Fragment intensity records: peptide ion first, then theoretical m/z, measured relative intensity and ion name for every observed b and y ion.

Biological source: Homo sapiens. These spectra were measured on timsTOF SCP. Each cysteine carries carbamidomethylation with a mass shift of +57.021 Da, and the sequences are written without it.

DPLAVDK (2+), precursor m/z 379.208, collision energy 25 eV
mz[642.3821] = 390 y6
mz[611.3035] = 170 b6
mz[545.3293] = 1000 y5
mz[496.2766] = 412 b5
mz[432.2453] = 809 y4
mz[397.2082] = 329 b4
mz[361.2082] = 368 y3
mz[326.1711] = 520 b3
mz[262.1397] = 870 y2

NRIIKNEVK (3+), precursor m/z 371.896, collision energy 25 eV
mz[843.5298] = 704 y7
mz[739.4573] = 506 b6
mz[625.4144] = 428 b5
mz[617.3617] = 599 y5
mz[497.3194] = 710 b4
mz[489.2667] = 559 y4
mz[384.2354] = 994 b3
mz[370.2323] = 829 b6²⁺
mz[271.1513] = 710 b2
mz[246.1812] = 1000 y2

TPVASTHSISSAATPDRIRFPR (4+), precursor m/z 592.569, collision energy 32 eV
mz[894.4680] = 354 b9
mz[840.4210] = 449 b17²⁺
mz[837.4577] = 544 y15²⁺
mz[793.9417] = 658 y14²⁺
mz[781.3839] = 234 b8
mz[737.3997] = 956 y13²⁺
mz[693.8837] = 930 y12²⁺
mz[579.3306] = 342 y9²⁺
mz[570.2882] = 1000 b12²⁺
mz[557.2930] = 525 b6
mz[528.8067] = 684 y8²⁺
mz[491.2536] = 861 b10²⁺
mz[456.2453] = 234 b5
mz[422.7668] = 912 y6²⁺
mz[391.1956] = 741 b8²⁺
mz[369.2133] = 63 b4
mz[347.6796] = 785 b7²⁺
mz[298.1761] = 481 b3

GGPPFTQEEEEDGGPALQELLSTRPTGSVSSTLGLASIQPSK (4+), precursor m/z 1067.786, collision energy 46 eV
mz[1430.5707] = 491 b14
mz[1072.4581] = 544 b10
mz[943.5208] = 605 y19²⁺
mz[943.4156] = 623 b9
mz[900.5149] = 500 y9
mz[843.4935] = 921 y8
mz[730.4094] = 965 y7
mz[659.3723] = 833 y6
mz[459.2562] = 772 y4
mz[331.1976] = 965 y3
mz[234.1448] = 1000 y2

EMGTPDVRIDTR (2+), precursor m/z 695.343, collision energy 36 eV
mz[1114.5198] = 202 b10
mz[631.2392] = 303 b6
mz[504.2776] = 351 y4
mz[391.1936] = 250 y3
mz[276.1666] = 1000 y2

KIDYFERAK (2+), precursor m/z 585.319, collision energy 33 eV
mz[1041.5364] = 335 y8
mz[928.4523] = 778 y7
mz[813.4254] = 1000 y6
mz[796.3876] = 614 b6
mz[667.3450] = 489 b5
mz[650.3621] = 540 y5
mz[520.2766] = 426 b4
mz[503.2936] = 193 y4
mz[374.2510] = 239 y3
mz[357.2133] = 534 b3